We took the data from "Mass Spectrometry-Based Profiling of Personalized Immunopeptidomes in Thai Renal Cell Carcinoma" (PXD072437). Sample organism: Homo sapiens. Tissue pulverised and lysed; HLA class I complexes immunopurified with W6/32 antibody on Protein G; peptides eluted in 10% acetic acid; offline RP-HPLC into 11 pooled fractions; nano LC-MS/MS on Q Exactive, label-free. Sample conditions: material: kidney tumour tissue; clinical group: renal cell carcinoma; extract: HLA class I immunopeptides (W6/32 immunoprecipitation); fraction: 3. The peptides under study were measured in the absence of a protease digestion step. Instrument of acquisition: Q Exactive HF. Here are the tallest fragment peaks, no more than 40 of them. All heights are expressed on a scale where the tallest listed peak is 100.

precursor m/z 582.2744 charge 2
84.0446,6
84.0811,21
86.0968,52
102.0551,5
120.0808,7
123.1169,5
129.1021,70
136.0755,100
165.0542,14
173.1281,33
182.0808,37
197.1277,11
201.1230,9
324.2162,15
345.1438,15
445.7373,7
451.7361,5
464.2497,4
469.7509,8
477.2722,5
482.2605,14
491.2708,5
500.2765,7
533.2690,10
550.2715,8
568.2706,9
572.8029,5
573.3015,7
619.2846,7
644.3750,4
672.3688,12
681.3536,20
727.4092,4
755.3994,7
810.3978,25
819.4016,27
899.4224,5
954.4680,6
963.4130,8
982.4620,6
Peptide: SIDRTVM[+15.9949]YY - confident, 99%
Mods: oxidation on M7
Monoisotopic mass: 1162.5329 Da
Precursor mass error: +1.2 ppm
Share of listed intensity explained: 53%
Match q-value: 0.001
Protein: Amino acid transporter heavy chain SLC3A1 (SLC3A1, Q07837)
Residues: 389-397
Observed mass: 1162.534 Da
Explained peaks:
84.0446,6 none
84.0811,21 none
86.0968,52 immonium L/I
102.0551,5 none
120.0808,7 none
123.1169,5 none
129.1021,70 none
136.0755,100 immonium Y
165.0542,14 none
173.1281,33 a2
182.0808,37 y1
197.1277,11 none
201.1230,9 b2
324.2162,15 none
345.1438,15 y2
445.7373,7 none
451.7361,5 none
464.2497,4 none
469.7509,8 none
477.2722,5 none
482.2605,14 none
491.2708,5 none
500.2765,7 none
533.2690,10 none
550.2715,8 precursor-64^2
568.2706,9 none
572.8029,5 none
573.3015,7 b5
619.2846,7 none
644.3750,4 a6
672.3688,12 b6
681.3536,20 none
727.4092,4 none
755.3994,7 b7-64
810.3978,25 none
819.4016,27 b7
899.4224,5 y7-64
954.4680,6 a8
963.4130,8 y7
982.4620,6 b8